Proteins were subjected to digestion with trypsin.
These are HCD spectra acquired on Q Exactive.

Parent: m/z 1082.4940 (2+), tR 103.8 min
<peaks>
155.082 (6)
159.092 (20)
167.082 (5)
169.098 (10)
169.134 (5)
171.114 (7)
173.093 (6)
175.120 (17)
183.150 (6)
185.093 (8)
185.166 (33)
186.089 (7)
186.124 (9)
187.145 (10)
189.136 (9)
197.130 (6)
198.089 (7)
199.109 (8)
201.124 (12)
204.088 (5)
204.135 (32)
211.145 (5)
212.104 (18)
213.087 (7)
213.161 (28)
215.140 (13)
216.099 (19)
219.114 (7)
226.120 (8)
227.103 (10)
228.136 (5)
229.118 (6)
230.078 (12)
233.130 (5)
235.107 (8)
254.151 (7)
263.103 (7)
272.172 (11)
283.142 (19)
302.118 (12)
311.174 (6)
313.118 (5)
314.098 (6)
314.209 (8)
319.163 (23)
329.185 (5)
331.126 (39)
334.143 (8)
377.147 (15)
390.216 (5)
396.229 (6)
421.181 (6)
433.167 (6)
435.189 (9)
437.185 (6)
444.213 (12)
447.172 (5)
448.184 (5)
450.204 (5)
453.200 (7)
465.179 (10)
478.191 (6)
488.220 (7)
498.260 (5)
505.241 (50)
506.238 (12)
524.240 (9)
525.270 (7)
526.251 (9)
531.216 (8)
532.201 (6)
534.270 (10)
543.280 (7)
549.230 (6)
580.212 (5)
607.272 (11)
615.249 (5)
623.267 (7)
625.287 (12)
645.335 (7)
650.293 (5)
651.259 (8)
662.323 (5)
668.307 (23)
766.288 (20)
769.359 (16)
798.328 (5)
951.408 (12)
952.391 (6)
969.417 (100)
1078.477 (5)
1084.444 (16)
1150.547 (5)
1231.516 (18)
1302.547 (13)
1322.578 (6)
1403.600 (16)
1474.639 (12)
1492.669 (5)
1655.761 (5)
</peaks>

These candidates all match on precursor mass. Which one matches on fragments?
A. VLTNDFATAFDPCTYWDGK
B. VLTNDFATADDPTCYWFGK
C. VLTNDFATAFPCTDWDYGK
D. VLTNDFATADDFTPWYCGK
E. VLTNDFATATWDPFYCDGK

A - VLTNDFATAFDPCTYWDGK. b and y ions with a match: 14 for A, 8 for B, 10 for C, 8 for D and 9 for E.

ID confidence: 99%
Peak labels: 204.135 = y2, 319.163 = y3, 505.241 = y4, 668.307 = y5, 769.359 = y6, 969.417 = y8, 1084.444 = y9, 1231.516 = y10, 1302.547 = y11, 1403.600 = y12, 1474.639 = y13, 213.161 = b2, 314.209 = b3, 543.280 = b5, 186.124 = y2-H2O, 488.220 = y4-NH3, 650.293 = y5-H2O, 951.408 = y8-H2O, 952.391 = y8-NH3, 525.270 = b5-H2O, 526.251 = b5-NH3, 185.166 = a2, 155.082 = internal-AT-H2O, 173.093 = internal-AT, 185.093 = internal-DP-CO, 187.145 = internal-LT-CO, 197.130 = internal-LT-H2O, 198.089 = internal-TN-H2O, 213.087 = internal-DP, 215.140 = internal-LT, 216.099 = internal-TN, 219.114 = internal-FA, 230.078 = internal-ND, 235.107 = internal-DF-CO, 263.103 = internal-DF, 302.118 = internal-PCT, 311.174 = internal-LTN-H2O, 313.118 = internal-TND-H2O, 329.185 = internal-LTN, 331.126 = internal-TND, 334.143 = internal-DFA, 377.147 = internal-NDF, 435.189 = internal-DFAT, 444.213 = internal-LTND, 448.184 = internal-NDFA, 465.179 = internal-YWD, 651.259 = internal-PCTYW, 766.288 = internal-PCTYWD, 159.092 = immonium W